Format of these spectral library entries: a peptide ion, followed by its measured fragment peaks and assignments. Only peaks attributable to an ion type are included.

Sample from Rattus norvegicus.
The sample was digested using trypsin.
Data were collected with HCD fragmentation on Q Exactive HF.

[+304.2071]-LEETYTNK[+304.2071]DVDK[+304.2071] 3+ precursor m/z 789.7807
> 305.215 : 555 (cleaved tag)
> 390.304 : 137 (a1+)
> 418.299 : 239 (b1+)
> 451.320 : 1000 (y1+)
> 519.347 : 43 (a2+)
> 547.342 : 197 (b2+)
> 566.348 : 152 (y2+)
> 665.416 : 165 (y3+)
> 676.385 : 161 (b3+)
> 777.433 : 116 (b4+)
> 780.443 : 89 (y4+)
> 851.963 : 55 (b9++)
> 940.496 : 62 (b5+)
Assignment confidence: very strong, 99%

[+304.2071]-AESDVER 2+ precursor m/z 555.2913
> 157.109 : 38 (y1-H2O+)
> 158.092 : 234 (y1-NH3+)
> 175.119 : 1000 (y1+)
> 286.151 : 59 (y2-H2O+)
> 287.135 : 64 (y2-NH3+)
> 304.161 : 62 (y2+)
> 305.214 : 168 (cleaved tag)
> 376.251 : 47 (b1+)
> 386.202 : 31 (y3-NH3+)
> 403.230 : 481 (y3+)
> 501.228 : 33 (y4-NH3+)
> 505.294 : 37 (b2+)
> 605.289 : 122 (y5+)
> 707.354 : 229 (b4+)
> 806.421 : 42 (b5+)
Assignment confidence: very strong, 99%

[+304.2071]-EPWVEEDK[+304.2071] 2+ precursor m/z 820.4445
> 159.092 : 64 (W immonium)
> 256.144 : 184 (PW-CO internal)
> 284.139 : 339 (PW internal)
> 305.214 : 288 (cleaved tag)
> 383.207 : 115 (PWV internal)
> 406.262 : 383 (a1+)
> 434.257 : 1000 (b1+)
> 451.320 : 386 (y1+)
> 512.250 : 62 (PWVE internal)
> 531.309 : 54 (b2+)
> 566.347 : 146 (y2+)
> 641.293 : 23 (PWVEE internal)
> 677.379 : 25 (y3-H2O+)
> 689.394 : 109 (a3+)
> 695.389 : 129 (y3+)
> 717.389 : 160 (b3+)
> 756.320 : 52 (PWVEED internal)
> 788.462 : 32 (a4+)
> 806.421 : 46 (y4-H2O+)
> 816.457 : 61 (b4+)
> 824.432 : 164 (y4+)
> 923.500 : 107 (y5+)
> 945.499 : 35 (b5+)
> 1074.539 : 20 (b6+)
> 1109.578 : 21 (y6+)
> 1188.623 : 19 (y7-H2O+)
> 1189.567 : 15 (b7+)
> 1206.633 : 141 (y7+)
Assignment confidence: very strong, 99%

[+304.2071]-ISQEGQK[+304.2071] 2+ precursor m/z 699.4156
> 305.214 : 1000 (cleaved tag)
> 390.303 : 506 (a1+)
> 418.298 : 820 (b1+)
> 451.320 : 585 (y1+)
> 505.331 : 266 (b2+)
> 562.351 : 54 (y2-NH3+)
> 579.379 : 127 (y2+)
> 615.379 : 81 (b3-H2O+)
> 633.389 : 223 (b3+)
> 636.400 : 463 (y3+)
> 734.437 : 66 (a4+)
> 762.432 : 249 (b4+)
> 765.443 : 144 (y4+)
> 819.454 : 121 (b5+)
> 876.476 : 94 (y5-NH3+)
> 947.511 : 159 (b6+)
> 980.533 : 298 (y6+)
Assignment confidence: very strong, 99%

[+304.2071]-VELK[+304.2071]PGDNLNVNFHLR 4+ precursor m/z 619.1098
> 120.081 : 203 (F immonium)
> 155.082 : 65 (PG internal)
> 158.092 : 62 (y1-NH3+)
> 175.119 : 354 (y1+)
> 223.155 : 55 (HL-CO internal)
> 251.150 : 99 (HL internal)
> 270.108 : 218 (PGD internal)
> 285.135 : 82 (FH internal)
> 288.203 : 133 (y2+)
> 305.214 : 418 (cleaved tag)
> 376.288 : 112 (a1+)
> 384.151 : 188 (PGDN internal)
> 399.177 : 76 (NFH internal)
> 404.283 : 353 (b1+)
> 408.235 : 88 (y3-NH3+)
> 425.262 : 154 (y3+)
> 497.235 : 54 (PGDNL internal)
> 533.326 : 395 (b2+)
> 539.859 : 1000 (b4++)
> 572.331 : 176 (y4+)
> 579.379 : 92 (b5-H2O++)
> 646.410 : 139 (b3+)
> 669.347 : 86 (y5-NH3+)
> 674.411 : 163 (b7++)
> 686.374 : 341 (y5+)
> 731.432 : 239 (b8++)
> 785.442 : 196 (y6+)
> 882.459 : 65 (y7-NH3+)
> 899.485 : 259 (y7+)
Assignment confidence: very strong, 99%

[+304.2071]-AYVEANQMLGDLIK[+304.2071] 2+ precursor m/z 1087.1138
> 136.076 : 58 (Y immonium)
> 186.087 : 31 (AN internal)
> 229.118 : 28 (VE internal)
> 235.144 : 47 (YV-CO internal)
> 243.109 : 90 (NQ internal)
> 263.139 : 41 (YV internal)
> 286.140 : 126 (LGD internal)
> 297.119 : 44 (EAN-H2O internal)
> 305.214 : 431 (cleaved tag)
> 314.145 : 44 (ANQ internal)
> 315.130 : 29 (EAN internal)
> 348.256 : 316 (a1+)
> 374.149 : 51 (NQM internal)
> 376.251 : 995 (b1+)
> 399.224 : 29 (LGDL internal)
> 451.320 : 1000 (y1+)
> 511.320 : 227 (a2+)
> 539.315 : 756 (b2+)
> 564.404 : 246 (y2+)
> 610.388 : 144 (a3+)
> 638.383 : 437 (b3+)
> 677.488 : 261 (y3+)
> 739.430 : 83 (a4+)
> 767.426 : 436 (b4+)
> 792.516 : 62 (y4+)
> 838.463 : 191 (b5+)
> 849.536 : 148 (y5+)
> 952.506 : 182 (b6+)
> 962.620 : 64 (y6+)
> 1052.565 : 34 (a7+)
> 1080.563 : 156 (b7+)
> 1093.661 : 57 (y7+)
> 1211.600 : 33 (b8+)
Assignment confidence: very strong, 99%